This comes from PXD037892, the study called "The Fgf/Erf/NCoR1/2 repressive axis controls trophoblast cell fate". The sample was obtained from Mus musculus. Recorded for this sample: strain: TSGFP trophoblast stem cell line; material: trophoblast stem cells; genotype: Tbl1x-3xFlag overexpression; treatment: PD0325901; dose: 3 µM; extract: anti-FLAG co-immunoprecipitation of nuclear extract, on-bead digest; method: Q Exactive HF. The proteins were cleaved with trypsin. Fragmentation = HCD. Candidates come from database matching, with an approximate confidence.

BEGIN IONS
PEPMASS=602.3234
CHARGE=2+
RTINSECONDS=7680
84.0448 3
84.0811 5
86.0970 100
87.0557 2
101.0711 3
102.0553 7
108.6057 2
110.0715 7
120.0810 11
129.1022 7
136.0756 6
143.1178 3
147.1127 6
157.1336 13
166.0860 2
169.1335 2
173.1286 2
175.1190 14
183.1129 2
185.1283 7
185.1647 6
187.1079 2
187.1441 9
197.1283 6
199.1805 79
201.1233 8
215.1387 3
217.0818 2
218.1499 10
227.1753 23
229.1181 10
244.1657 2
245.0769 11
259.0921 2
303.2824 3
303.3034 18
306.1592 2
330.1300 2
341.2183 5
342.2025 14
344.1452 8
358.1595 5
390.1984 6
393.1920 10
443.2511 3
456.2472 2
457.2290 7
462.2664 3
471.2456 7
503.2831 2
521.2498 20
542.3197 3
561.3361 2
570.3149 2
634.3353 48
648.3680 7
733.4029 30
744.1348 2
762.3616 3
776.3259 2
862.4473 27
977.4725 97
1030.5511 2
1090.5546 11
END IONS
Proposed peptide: LLDEVIQSMR
Est. probability: 99%
Modified residues: none | Molecular formula: C51H90N14O17S | Theoretical neutral mass: 1202.6329 Da | Mass error: -0.5 ppm | Backbone bonds with an ion: 9 of 9 | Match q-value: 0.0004 | Organism: Mus musculus | Stretches of unproven order: none
Interpreted peaks: [(86.0970, "imm(L/I)"), (977.4725, "y8+"), (199.1805, "a2+"), (634.3353, "y5+"), (733.4029, "y6+"), (862.4473, "y7+"), (227.1753, "b2+"), (521.2498, "y4+"), (342.2025, "b3+"), (175.1190, "y1+"), (245.0769, "int(DE)"), (1090.5546, "y9+"), (229.1181, "int(LD)"), (393.1920, "y3+"), (201.1233, "int(LD-CO)"), (344.1452, "int(DEV)"), (102.0553, "imm(E)"), (471.2456, "b4+"), (457.2290, "int(LDEV)"), (358.1595, "int(LDE)"), (341.2183, "int(VIQ)"), (443.2511, "a4+"), (542.3197, "a5+"), (84.0448, "imm(E-H2O)"), (101.0711, "imm(Q)"), (306.1592, "y2+"), (570.3149, "b5+"), (217.0818, "int(DE-CO)")]